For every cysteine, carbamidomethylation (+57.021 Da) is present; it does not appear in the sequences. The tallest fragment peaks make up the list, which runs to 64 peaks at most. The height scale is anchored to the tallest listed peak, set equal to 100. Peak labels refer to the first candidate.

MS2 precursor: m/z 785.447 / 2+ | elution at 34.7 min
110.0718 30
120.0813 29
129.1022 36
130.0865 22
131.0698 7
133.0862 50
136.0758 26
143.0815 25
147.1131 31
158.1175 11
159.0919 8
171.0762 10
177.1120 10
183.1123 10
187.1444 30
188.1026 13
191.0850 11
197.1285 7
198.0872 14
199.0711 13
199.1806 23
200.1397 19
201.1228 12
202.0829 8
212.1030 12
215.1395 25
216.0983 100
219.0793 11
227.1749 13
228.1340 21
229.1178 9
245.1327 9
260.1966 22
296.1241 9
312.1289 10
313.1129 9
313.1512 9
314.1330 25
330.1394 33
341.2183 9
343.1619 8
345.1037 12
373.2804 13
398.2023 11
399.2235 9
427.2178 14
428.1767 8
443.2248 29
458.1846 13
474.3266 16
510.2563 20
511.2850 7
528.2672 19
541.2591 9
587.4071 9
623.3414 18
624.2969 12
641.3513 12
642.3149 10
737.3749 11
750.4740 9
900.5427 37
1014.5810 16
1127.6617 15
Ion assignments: 147.1131 (y1), 260.1966 (y2), 373.2804 (y3), 474.3266 (y4), 587.4071 (y5), 900.5427 (y8), 1014.5810 (y9), 1127.6617 (y10), 216.0983 (b2), 330.1394 (b3), 443.2248 (b4), 129.1022 (y1-H2O), 130.0865 (y1-NH3), 198.0872 (b2-H2O), 199.0711 (b2-NH3), 312.1289 (b3-H2O), 313.1129 (b3-NH3), 188.1026 (a2), 296.1241 (int PTD-H2O), 313.1512 (int NPT), 314.1330 (int PTD), 341.2183 (int NLL), 427.2178 (int PTDI), 428.1767 (int NPTD), 528.2672 (int PTDIT), 641.3513 (int PTDITI)
Best hit: NTNLLNPTDITIIK (prob. 99%)
Molecular formula: C69H120N18O23
Calculated mass: 1568.8774 Da
Measured neutral mass: 1568.879 Da
Order not fixed by the main ion series: N1-T2, P7-D9

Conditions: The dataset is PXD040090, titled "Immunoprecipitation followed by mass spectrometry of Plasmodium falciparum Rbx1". This sample is of Plasmodium falciparum 3D7 origin. Recorded for this sample: genotype: episomal PfRbx1-myc expression; treatment: Myc-Trap immunoprecipitation; extract: anti-Myc immunoprecipitate eluate. The peptides result from digestion with trypsin. Measured on Q Exactive HF (HCD).